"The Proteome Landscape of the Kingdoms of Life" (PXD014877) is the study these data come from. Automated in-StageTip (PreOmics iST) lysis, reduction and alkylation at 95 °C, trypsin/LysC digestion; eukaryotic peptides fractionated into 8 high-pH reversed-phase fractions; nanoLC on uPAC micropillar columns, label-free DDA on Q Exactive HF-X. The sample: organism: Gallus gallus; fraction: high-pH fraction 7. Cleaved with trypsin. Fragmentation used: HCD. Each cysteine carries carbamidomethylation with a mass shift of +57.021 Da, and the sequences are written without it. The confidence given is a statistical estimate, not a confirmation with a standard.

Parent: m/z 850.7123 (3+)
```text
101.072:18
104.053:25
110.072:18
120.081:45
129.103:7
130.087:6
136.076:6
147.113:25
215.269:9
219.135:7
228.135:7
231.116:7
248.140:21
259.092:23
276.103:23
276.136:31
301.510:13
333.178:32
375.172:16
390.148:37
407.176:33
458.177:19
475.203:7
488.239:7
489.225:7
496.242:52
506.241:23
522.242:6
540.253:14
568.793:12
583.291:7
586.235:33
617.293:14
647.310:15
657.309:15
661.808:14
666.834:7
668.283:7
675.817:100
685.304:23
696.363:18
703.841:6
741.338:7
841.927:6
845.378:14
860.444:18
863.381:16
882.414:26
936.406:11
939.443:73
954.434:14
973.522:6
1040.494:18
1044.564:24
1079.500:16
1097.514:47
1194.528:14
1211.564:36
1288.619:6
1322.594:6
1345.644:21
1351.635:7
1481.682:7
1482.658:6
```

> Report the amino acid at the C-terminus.
K, lysine.

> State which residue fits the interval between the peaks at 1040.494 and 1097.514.
The gap is 57.020, which matches glycine (G), residue mass 57.021.

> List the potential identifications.
QFMVQGGDFSNQNGTGGESIYGEK
Assignment confidence: 0.99

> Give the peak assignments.
- 101.07: a1
- 104.05: imm. M
- 120.08: imm. F
- 129.10: y1-H2O
- 130.09: y1-NH3
- 136.08: imm. Y
- 147.11: y1
- 228.14: internal VQ
- 231.12: internal MV
- 248.14: a2
- 276.14: b2
- 333.18: y3
- 390.15: b3-NH3
- 407.18: b3
- 488.24: b4-H2O
- 489.23: b4-NH3
- 496.24: y4
- 506.24: b4
- 540.25: y11-H2O++
- 696.36: y6
- 863.38: b8
- 882.41: y8
- 939.44: y9
- 1040.49: y10
- 1079.50: y11-H2O
- 1097.51: y11
- 1194.53: y12-NH3
- 1211.56: y12
- 1322.59: y13-NH3

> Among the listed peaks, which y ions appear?
y1, y3, y4, y6, y8, y9, y10, y11 and y12.

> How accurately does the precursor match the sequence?
theoretical_mz=850.7116; error=+0.9 ppm.

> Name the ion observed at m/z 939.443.
m/z 939.443 is assigned as y9, that is, the last 9 residues (GGESIYGEK), charge 1+.

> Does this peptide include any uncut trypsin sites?
None.